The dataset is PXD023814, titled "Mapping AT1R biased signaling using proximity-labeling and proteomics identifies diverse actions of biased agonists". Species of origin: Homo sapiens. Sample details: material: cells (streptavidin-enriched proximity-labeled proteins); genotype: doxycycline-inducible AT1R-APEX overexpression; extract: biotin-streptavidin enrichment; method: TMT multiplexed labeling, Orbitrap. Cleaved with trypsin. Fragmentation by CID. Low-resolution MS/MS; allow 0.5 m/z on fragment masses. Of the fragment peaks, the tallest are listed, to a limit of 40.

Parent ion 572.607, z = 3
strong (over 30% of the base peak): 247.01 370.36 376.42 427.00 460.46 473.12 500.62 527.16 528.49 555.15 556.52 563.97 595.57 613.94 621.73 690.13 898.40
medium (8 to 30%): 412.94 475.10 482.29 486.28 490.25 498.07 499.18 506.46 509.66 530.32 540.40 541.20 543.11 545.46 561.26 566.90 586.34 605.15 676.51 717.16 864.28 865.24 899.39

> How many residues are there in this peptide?
Residue count: 12.

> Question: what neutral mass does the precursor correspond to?
1714.799 Da, from (m/z − 1.00728) × 3.

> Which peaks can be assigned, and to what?
mz,ion
475.10,y4
717.16,y6
864.28,y7
595.57,y10(2+)
527.16,b2
370.36,b4(2+)
427.00,b5(2+)
500.62,b6(2+)
621.73,b8(2+)
690.13,b9(2+)
460.46,b9(3+)
528.49,b11(3+)
499.18,a2
586.34,y10-H2O(2+) or y5-H2O
566.90,prec-H2O(3+)
865.24,y7 M+1

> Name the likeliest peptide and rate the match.
(tmt)-C(cam)HPDIFIEHFGD 0.99

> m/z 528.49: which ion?
m/z 528.49 is identified as b11(3+), representing the first 11 residues (CHPDIFIEHFG), charge 3+.

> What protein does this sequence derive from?
DEP domain-containing protein 7 (DEPDC7, Q96QD5), residues 500 to 511.

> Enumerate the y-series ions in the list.
y4, y6, y7 and y10.

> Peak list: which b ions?
b2, b4, b5, b6, b8, b9 and b11.